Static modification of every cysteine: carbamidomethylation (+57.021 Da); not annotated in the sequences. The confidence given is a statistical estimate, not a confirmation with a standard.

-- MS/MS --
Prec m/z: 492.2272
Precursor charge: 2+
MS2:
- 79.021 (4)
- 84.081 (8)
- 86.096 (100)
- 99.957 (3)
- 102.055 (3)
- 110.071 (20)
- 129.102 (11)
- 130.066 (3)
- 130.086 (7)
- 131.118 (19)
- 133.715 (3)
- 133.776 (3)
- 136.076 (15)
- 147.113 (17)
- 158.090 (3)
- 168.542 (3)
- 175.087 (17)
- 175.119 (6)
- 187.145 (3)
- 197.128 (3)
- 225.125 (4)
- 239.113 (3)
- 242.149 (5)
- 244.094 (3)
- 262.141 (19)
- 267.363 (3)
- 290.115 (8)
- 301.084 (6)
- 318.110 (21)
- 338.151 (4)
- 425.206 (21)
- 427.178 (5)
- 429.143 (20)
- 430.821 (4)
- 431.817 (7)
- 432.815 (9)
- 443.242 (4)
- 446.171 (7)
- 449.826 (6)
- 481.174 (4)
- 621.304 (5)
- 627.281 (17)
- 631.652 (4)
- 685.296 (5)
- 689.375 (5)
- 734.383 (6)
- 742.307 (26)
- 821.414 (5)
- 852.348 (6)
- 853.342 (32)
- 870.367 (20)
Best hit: IQDW(+15.99)YDK
How sure: probable
Alternative assignments: n/a
Modifications: oxidation on W4 | Precursor mass error: +0.2 ppm | Matched intensity: 66% | Bond coverage: 6 of 6 | Protein match: Keratin, type I cytoskeletal 9 (KRT9, P35527) | Species: Homo sapiens | Order not shown by the fragments: none
Fragment matches:
mz,ion
84.081,imm(K-NH3)
86.096,imm(L/I)
129.102,y1-H2O+
130.086,y1-NH3+
136.076,imm(Y)
147.113,y1+
225.125,b2-NH3+
242.149,b2+
244.094,internal-QD
262.141,y2+
290.115,internal-DW(+15.99)-CO
318.110,internal-DW(+15.99)
425.206,y3+
427.178,y6-NH3++
446.171,internal-QDW(+15.99)
481.174,internal-DW(+15.99)Y
627.281,y4+
742.307,y5+
852.348,y6-H2O+
853.342,y6-NH3+
870.367,y6+

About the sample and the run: Sample species: Homo sapiens. Digest: trypsin. MS instrument: Orbitrap Fusion Lumos. The peak lists were processed by MaxQuant, which moves fragments of known charge to their 1+ m/z.